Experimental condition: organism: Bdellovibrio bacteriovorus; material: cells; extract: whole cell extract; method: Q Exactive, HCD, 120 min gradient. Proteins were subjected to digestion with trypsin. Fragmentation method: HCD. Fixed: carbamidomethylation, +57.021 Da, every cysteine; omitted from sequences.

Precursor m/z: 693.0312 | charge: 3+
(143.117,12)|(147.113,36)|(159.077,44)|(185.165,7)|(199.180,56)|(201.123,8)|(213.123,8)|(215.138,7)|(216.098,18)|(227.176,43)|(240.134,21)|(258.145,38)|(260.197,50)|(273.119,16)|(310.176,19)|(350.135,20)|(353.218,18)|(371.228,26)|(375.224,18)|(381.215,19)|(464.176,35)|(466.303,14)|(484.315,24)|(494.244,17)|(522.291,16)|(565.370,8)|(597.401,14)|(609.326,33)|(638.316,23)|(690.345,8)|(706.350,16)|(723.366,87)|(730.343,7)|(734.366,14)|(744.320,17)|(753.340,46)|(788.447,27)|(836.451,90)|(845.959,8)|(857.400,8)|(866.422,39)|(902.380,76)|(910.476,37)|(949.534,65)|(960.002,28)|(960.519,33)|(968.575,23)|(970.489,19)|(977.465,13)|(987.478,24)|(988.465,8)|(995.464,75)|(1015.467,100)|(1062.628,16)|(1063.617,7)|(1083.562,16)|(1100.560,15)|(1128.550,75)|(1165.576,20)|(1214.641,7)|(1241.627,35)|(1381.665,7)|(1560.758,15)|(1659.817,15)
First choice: SAVEDERDIILLNSFDIK
Estimated probability: 99%
Mods: none; Calculated mass: 2076.0739 Da; Protein's organism: Bdellovibrio bacteriovorus
Peak labels: 147.113: y1; 159.077: b2; 240.134: b3-H2O; 258.145: b3; 260.197: y2; 350.135: int. SFD; 375.224: y3; 464.176: int. NSFD; 522.291: y4; 609.326: y5; 723.366: y6; 788.447: y13^2; 836.451: y7; 845.959: y14^2; 902.380: b8; 910.476: y15^2; 949.534: y8; 960.002: y16^2; 987.478: a9; 1015.467: b9; 1062.628: y9; 1100.560: a10; 1128.550: b10; 1241.627: b11
Likely also present: IIGSIIVSQGIEIDEQAYK, charge 3, m/z 692.72; its peaks: 227.176: b2; 310.176: y2; 371.228: b4; 381.215: y3; 484.315: b5; 597.401: b6; 638.316: y5; 753.340: y6; 866.422: y7; 968.575: b10; 995.464: y8; 1165.576: y10